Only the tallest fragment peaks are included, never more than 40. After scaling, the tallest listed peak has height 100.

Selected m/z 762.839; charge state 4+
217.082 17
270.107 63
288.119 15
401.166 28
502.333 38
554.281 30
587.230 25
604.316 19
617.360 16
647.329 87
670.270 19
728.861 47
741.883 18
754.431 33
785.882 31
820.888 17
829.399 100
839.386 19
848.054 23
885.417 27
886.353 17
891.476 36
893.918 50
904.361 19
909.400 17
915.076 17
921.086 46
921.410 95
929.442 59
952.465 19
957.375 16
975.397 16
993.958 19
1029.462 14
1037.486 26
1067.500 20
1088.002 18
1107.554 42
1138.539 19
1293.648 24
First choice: GTEPSTDGETSEAESNYSVSEHHDTILR
Confidence in the match: 0.99
Also possible: -
Modified residues: none
Molecular formula: C124H190N36O54
Intensity explained: 72%
Bond coverage: 14 of 27
Marked peaks: TD internal at 217.082, b3-H2O at 270.107, b3 at 288.119, PSTD internal at 401.166, y4 at 502.333, y9²⁺ at 554.281, PSTDGE internal at 587.230, y5 at 617.360, y11²⁺ at 647.329, b7-H2O at 670.270, y12²⁺ at 728.861, y13²⁺ at 785.882, y14-NH3²⁺ at 820.888, y14²⁺ at 829.399, y15-NH3²⁺ at 885.417, y7 at 891.476, y15²⁺ at 893.918, y25³⁺ at 921.086, y16²⁺ at 929.442, b10-H2O at 957.375, b10 at 975.397, y17²⁺ at 993.958, y18²⁺ at 1037.486, y19²⁺ at 1088.002, y9 at 1107.554, y11 at 1293.648

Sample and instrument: The sample was sourced from Homo sapiens. The sample: strain: LoVo. enzyme=trypsin. MS2 fragmentation method: HCD.